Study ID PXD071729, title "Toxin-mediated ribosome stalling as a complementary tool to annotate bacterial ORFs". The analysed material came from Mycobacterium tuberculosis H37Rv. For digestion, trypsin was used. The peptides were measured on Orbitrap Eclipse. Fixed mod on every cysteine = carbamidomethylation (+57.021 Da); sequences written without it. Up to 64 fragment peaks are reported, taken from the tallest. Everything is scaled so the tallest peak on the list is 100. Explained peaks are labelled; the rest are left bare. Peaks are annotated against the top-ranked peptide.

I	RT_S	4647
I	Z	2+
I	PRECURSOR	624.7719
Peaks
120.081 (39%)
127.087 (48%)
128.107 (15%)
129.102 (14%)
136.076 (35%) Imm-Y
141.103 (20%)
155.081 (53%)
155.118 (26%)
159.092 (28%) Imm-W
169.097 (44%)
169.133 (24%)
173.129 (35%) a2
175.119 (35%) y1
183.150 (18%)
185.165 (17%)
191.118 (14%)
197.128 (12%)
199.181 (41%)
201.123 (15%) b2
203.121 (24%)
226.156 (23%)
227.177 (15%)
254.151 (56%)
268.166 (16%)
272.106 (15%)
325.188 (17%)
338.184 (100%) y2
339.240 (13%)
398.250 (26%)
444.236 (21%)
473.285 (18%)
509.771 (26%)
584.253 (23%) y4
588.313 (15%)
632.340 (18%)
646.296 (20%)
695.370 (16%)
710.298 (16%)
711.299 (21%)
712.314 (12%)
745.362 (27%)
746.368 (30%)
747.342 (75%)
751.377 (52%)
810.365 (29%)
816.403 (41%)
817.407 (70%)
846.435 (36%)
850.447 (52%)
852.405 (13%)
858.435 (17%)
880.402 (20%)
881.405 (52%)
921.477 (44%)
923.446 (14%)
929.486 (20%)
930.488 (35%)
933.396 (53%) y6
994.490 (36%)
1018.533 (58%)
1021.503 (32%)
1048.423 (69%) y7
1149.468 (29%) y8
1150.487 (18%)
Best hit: VTDWYMDYR - 99%
Chemical formula: C57H77N13O17S | Intensity explained: 21% | Bond coverage: 6 of 8 | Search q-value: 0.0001 | Protein's organism: Mycobacterium tuberculosis | Measured neutral mass: 1247.529 Da | Residues whose order the peaks leave open: W4-Y5, M6-D7